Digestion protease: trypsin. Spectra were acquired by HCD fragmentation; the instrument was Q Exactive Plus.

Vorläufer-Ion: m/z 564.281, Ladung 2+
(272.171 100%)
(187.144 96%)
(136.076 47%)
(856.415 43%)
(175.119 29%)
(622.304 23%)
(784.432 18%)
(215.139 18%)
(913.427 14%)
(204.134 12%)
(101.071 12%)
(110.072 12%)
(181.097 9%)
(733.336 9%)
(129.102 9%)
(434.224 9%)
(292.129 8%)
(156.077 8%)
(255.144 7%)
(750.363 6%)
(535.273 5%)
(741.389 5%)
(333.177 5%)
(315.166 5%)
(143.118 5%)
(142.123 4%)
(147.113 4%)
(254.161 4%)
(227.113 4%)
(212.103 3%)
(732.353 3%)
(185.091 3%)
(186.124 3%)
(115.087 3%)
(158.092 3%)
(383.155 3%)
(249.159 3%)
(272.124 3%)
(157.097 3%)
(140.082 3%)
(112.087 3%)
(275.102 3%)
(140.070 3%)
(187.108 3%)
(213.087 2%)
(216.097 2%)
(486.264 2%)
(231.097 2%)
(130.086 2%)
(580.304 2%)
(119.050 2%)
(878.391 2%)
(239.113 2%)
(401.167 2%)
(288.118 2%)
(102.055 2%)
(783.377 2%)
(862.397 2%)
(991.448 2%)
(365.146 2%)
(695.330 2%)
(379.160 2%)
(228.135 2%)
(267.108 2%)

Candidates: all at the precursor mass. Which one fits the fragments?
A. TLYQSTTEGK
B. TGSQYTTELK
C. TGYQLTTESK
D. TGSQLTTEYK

Answer: A
Match counts for b and y ions: 9 for A, 1 for B, 1 for C and 1 for D.

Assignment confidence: 99%
Assigned peaks:
ion	m/z
Imm-Q	101.07
Imm-E	102.06
y(1)-H2O	129.10
y(1)-NH3	130.09
Imm-Y	136.08
y(1)	147.11
y(2)-H2O	186.12
y(2)-NH3	187.11
a(2)	187.14
y(2)	204.13
internal TE-H2O	213.09
b(2)	215.14
internal QS	216.10
internal TE	231.10
internal TEG	288.12
internal YQ	292.13
y(3)-H2O	315.17
y(3)	333.18
internal YQS	379.16
y(4)	434.22
y(5)	535.27
y(6)	622.30
y(7)-H2O	732.35
y(7)-NH3	733.34
y(7)	750.36
y(8)	913.43